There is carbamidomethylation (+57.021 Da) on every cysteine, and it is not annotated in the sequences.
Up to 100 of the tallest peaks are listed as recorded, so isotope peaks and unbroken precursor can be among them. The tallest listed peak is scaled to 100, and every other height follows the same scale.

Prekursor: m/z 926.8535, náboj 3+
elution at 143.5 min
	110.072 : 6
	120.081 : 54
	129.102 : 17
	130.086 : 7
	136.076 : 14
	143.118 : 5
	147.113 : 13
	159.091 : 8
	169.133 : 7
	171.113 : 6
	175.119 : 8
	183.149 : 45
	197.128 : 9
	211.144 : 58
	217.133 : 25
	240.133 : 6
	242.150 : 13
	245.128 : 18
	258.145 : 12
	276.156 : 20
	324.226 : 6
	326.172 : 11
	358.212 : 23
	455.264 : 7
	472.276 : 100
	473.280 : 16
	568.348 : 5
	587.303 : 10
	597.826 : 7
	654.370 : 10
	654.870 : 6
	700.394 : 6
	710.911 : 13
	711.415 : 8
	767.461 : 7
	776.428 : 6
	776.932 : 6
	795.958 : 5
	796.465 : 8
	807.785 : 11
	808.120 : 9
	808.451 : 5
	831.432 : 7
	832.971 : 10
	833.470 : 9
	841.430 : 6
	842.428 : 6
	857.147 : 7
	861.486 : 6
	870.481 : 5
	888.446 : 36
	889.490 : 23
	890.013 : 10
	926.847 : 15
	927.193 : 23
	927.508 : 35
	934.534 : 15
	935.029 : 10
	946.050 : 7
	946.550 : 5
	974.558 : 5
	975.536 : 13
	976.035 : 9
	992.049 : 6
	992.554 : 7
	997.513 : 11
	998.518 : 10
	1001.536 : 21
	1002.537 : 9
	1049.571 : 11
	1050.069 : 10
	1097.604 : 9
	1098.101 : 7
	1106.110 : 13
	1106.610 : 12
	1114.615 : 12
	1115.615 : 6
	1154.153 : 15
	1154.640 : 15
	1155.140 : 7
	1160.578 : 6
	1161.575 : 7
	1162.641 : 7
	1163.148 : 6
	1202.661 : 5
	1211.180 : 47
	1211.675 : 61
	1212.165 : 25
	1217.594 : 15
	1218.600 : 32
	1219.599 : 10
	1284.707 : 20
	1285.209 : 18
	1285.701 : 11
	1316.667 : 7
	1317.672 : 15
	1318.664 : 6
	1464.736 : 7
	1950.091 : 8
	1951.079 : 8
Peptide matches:
#1 LPFPIIDDKGRDLAILLGMLDPVEK - 99%
PTMs: none
Chemical formula: C128H212N30O36S
Mass error: -0.5 ppm
Intensity explained: 69%
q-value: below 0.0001
From protein: Peroxiredoxin-6 (Prdx6, O08709)
Measured neutral mass: 2777.539 Da
Order not shown by the fragments: L1-P2, G10-A14
Peak labels:
| m/z | ion |
|---|---|
| 472.276 | y4 |
| 1211.675 | y22^2+ isotope |
| 211.144 | b2 |
| 120.081 | immonium F |
| 1211.180 | y22^2+ |
| 183.149 | a2 |
| 888.446 | y8 |
| 217.133 | int PF-CO |
| 358.212 | b3 |
| 1001.536 | y9 |
| 276.156 | y2 |
| 1284.707 | y23^2+ |
| 1285.209 | y23^2+ isotope |
| 245.128 | int PF |
| 129.102 | y1-H2O |
| 473.280 | y4 isotope |
| 926.847 | prec^3+ |
| 934.534 | y17^2+ |
| 1154.153 | b21^2+ |
| 1106.110 | y20^2+ |
| 147.113 | y1 |
| 1114.615 | y10 |
| 258.145 | y2-H2O |
| 1106.610 | y20^2+ isotope |
| 1049.571 | y19^2+ |
| 326.172 | int LDP |
| 1285.701 | y23^2+ 2nd isotope |
| 807.785 | y22^3+ |
| 832.971 | b15^2+ |
| 587.303 | y5 |
| 935.029 | y17^2+ isotope |
| 1050.069 | y19^2+ isotope |
| 1097.604 | y10-NH3 |
| 197.128 | int PV |
| 833.470 | b15^2+ isotope |
| 808.120 | y22^3+ isotope |
| 1002.537 | y9 isotope |
| 796.465 | b7 |
| 1162.641 | y21^2+ |
| 992.554 | y18^2+ isotope |
| 831.432 | y7 |
| 455.264 | b4 |
| 946.050 | b17^2+ |
| 130.086 | y1-NH3 |
| 169.133 | int PV-CO |
| 861.486 | y16-H2O^2+ |
| 700.394 | y6 |
| 324.226 | int PII |
| 992.049 | y18^2+ |
| 171.113 | int LG |
| 776.932 | b14^2+ isotope |
| 776.428 | b14^2+ |
| 1163.148 | y21^2+ isotope |
| 1115.615 | y10 isotope |
| 974.558 | b18^2+ |
| 143.118 | int LG-CO |
| 870.481 | y16^2+ |
| 568.348 | b5 |
| 946.550 | b17^2+ isotope |
| 1202.661 | b22^2+ |
| 808.451 | y22^3+ 2nd isotope |

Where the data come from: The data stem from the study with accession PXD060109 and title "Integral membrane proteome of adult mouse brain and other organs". Sample from Mus musculus. Conditions of this sample: genotype: wild type; material: lung; extract: integral membrane fraction (carbonate-extracted); time: adult. The proteins had been digested by trypsin.